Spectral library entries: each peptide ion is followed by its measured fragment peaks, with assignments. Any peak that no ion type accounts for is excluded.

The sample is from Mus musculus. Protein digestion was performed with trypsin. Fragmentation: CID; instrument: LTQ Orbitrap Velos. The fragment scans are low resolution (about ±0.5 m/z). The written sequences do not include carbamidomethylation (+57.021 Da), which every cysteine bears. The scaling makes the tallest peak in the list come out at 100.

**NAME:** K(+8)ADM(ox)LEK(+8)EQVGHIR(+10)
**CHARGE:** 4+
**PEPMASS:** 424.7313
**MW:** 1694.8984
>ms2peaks
185.1 | 8 <y1>
298.4 | 27 <y2>
305.3 | 11 <b3-H2O>
323.4 | 7 <b3>
435.4 | 30 <y3>
452.3 | 9 <b4-H2O>
492.5 | 100 <y4>
493.5 | 36 <y4 isotope>
520.8 | 73 <y13+++>
553.4 | 16 <b9++>
557.5 | 22 <y9++>
565.4 | 9 <b5-H2O>
591.4 | 10 <y5>
687.6 | 7 <y11++>
694.5 | 10 <b6-H2O>
712.5 | 6 <b6>
Posterior probability: 0.99

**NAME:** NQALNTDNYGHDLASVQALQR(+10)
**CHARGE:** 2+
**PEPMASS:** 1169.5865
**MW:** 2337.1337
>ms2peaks
497.4 | 27 <y4>
608.5 | 11 <y5-NH3>
625.5 | 52 <y5>
626.5 | 11 <y5 isotope>
724.7 | 10 <y6>
757.6 | 12 <b7>
811.7 | 52 <y7>
812.7 | 14 <y7 isotope>
882.7 | 50 <y8>
995.7 | 85 <y9>
996.8 | 33 <y9 isotope>
1013.2 | 37 <y18++>
1048.6 | 24 <y19++>
1110.7 | 77 <y10>
1111.7 | 20 <y10 isotope>
1228.7 | 40 <b11>
1229.7 | 11 <b11 isotope>
1247.8 | 27 <y11>
1287.9 | 15 <y12-NH3>
1304.8 | 76 <y12>
1305.9 | 56 <y12 isotope>
1326.7 | 26 <b12-NH3>
1343.6 | 32 <b12>
1344.6 | 12 <b12 isotope>
1456.8 | 41 <b13>
1467.9 | 40 <y13>
1469.1 | 14 <y13 isotope>
1510.8 | 22 <b14-NH3>
1527.7 | 34 <b14>
1528.8 | 31 <b14 isotope>
1564.9 | 15 <y14-NH3>
1565.9 | 16 <y14-NH3 isotope>
1582.0 | 100 <y14>
1583.0 | 39 <y14 isotope>
1678.9 | 16 <y15-H2O>
1696.9 | 35 <y15>
1697.8 | 13 <y15 isotope>
1713.9 | 15 <b16>
1798.0 | 21 <y16>
1799.0 | 14 <y16 isotope>
1912.1 | 34 <y17>
1913.0 | 14 <b18>
1914.0 | 17 <b18 isotope>
Posterior probability: 0.99